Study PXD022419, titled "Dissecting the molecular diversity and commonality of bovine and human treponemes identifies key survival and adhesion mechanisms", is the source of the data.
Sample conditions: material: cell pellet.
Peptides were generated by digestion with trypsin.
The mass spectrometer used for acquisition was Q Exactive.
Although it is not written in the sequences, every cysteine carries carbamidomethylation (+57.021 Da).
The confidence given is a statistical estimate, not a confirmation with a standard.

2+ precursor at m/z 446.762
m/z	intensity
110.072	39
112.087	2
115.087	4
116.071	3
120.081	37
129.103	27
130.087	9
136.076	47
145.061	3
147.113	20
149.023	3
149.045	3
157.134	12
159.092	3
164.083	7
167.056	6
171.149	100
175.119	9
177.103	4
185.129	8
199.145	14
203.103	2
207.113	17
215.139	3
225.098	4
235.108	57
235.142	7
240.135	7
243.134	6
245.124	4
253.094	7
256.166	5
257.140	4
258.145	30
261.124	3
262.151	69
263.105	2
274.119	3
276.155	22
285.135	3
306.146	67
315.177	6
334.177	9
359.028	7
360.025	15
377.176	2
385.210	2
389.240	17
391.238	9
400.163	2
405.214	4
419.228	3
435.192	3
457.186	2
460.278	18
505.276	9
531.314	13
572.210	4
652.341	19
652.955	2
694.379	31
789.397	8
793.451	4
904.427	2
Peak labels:
147.113: y(1) +K
276.155: y(2) +E
389.240: y(3) +I
460.278: y(4) +A
531.314: y(5) +A
694.379: y(6) +Y
793.451: y(7) +V
199.145: b(2) +VV
129.103: y(1)-H2O
130.087: y(1)-NH3
258.145: y(2)-H2O
171.149: a(2)
256.166: internal-AAI
306.146: internal-YAA
334.177: internal-VYA
385.210: internal-AAIE
405.214: internal-VYAA
419.228: internal-YAAI
136.076: Imm-Y
Peptide candidates:
1. VVYAAIEK 99%
Chemical formula: C42H69N9O12
Explained intensity: 51%
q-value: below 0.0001
Source protein: Protein HflC (HMPREF9195_02292, A0AA87NSV3)
Protein positions: 179-186
Measured neutral mass: 891.509 Da